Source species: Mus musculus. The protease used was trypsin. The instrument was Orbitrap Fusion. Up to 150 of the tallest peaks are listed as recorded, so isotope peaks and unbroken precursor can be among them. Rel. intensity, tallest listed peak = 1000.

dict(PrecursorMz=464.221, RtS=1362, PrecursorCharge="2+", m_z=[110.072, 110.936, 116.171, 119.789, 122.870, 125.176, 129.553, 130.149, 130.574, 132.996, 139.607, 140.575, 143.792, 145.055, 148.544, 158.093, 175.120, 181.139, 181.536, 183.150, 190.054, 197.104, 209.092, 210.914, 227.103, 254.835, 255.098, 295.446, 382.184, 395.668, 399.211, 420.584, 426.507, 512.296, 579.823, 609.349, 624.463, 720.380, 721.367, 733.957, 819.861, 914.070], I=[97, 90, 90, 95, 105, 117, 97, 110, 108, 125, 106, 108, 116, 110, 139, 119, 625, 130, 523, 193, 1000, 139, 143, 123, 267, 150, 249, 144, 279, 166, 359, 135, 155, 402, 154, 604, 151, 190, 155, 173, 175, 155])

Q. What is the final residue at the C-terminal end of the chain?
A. Arginine (R)

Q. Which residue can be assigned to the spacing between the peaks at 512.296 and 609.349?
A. They sit 97.053 apart, and that matches proline (P) (residue mass 97.053).

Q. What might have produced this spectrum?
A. [+42.0106]-M[+15.9949]EPLSHR (0.99)

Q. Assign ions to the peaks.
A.
175.120 → y1
399.211 → y3
512.296 → y4
609.349 → y5
190.054 → b1
158.093 → y1-NH3
382.184 → y3-NH3
720.380 → y6-H2O
721.367 → y6-NH3
255.098 → b2-CH4SO
209.092 → int. EP-H2O
227.103 → int. EP
110.072 → Imm-H